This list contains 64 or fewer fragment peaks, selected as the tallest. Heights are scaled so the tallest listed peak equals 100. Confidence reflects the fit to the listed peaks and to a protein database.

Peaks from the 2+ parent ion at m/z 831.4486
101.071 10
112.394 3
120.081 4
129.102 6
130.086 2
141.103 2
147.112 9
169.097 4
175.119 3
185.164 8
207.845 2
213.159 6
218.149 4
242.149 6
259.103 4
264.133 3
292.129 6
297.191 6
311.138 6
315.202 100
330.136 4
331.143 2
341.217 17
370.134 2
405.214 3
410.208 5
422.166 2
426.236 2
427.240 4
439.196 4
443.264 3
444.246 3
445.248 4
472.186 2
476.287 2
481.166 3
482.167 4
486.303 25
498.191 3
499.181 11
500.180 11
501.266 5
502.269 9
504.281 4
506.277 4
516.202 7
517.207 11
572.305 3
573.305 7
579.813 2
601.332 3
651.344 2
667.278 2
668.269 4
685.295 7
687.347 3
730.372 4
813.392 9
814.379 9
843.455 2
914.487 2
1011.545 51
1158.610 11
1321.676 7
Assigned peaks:
175.119	y1
486.303	y4
601.332	y5
730.372	y6
843.455	y7
914.487	y8
1011.545	y9
506.277	y9++
1158.610	y10
579.813	y10++
1321.676	y11
213.159	b2
341.217	b3
504.281	b4
651.344	b5
185.164	a2
476.287	a4
405.214	internal LQY
439.196	internal QYF
101.071	imm(Q)
120.081	imm(F)
Plausible peptides:
1. VLQYFPAIEDPTIR 0.99
Chemical formula: C78H120N18O22; Theoretical neutral mass: 1660.8825 Da; Precursor mass error: +0.1 ppm; Share of listed intensity explained: 37%; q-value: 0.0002; Protein match: Clathrin adaptor alpha/beta/gamma-adaptin appendage Ig-like subdomain domain-containing protein (AXG93_4102s1020, A0A176VW45); Protein's organism: Marchantia polymorpha

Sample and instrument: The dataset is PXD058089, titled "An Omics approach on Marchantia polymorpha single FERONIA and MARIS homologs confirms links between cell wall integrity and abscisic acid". Source organism: Marchantia polymorpha. Conditions of this sample: run type: fraction series; material: thallus with rhizoids; pooled conditions: Tak-1, Tak-2, Mpfer-1, Mpmri-1; extract: strong cation exchange fractionation; fraction: SCX fraction 6. Digestion was done with trypsin. Instrument: Q Exactive Plus (fragmentation by HCD).